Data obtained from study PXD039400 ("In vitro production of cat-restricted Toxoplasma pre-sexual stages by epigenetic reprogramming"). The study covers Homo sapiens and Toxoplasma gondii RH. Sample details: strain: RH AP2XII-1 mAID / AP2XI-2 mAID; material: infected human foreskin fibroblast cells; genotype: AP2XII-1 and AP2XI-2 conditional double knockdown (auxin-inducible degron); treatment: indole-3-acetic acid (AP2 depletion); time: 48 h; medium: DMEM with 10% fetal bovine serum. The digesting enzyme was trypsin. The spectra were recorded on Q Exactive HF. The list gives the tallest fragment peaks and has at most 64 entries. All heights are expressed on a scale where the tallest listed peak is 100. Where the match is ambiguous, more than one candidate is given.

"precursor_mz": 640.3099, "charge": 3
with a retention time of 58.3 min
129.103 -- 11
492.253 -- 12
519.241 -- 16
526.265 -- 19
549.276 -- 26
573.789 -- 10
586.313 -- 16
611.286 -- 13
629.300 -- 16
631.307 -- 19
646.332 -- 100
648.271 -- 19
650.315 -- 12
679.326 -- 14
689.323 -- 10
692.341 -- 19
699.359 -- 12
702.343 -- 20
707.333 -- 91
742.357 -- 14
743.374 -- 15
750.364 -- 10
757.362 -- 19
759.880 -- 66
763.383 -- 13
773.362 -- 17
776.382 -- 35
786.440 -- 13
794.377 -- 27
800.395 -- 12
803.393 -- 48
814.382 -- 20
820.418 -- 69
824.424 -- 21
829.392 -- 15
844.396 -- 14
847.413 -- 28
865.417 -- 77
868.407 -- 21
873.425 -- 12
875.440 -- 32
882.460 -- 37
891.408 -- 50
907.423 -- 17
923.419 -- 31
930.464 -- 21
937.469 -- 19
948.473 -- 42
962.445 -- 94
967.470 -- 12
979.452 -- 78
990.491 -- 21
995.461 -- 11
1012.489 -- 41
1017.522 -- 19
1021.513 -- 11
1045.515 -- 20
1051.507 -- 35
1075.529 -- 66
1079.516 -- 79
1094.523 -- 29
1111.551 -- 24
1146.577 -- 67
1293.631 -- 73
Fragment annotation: 519.24 is y5+; 776.38 is y7+ +KE; 891.41 is y8+ +D; 962.45 is y9+ +A; 1075.53 is y10+ +L; 1146.58 is y11+ +A; 573.79 is y11++; 1293.63 is y12+ +F; 759.88 is y14++ +PQ; 803.39 is y15++ +S; 844.40 is b8+; 129.10 is y1-H2O+; 702.34 is y13-H2O++; 794.38 is y15-H2O++; 907.42 is y17-H2O++
Shortlist:
#1 SPESPQFALADKEGEGEK: 99%
Formula: C82H127N21O32
Calculated monoisotopic mass: 1917.8956 Da
Explained intensity: 32%
Order not fixed by the main ion series: S1-E3, P5-Q6, K12-E13, G14-K18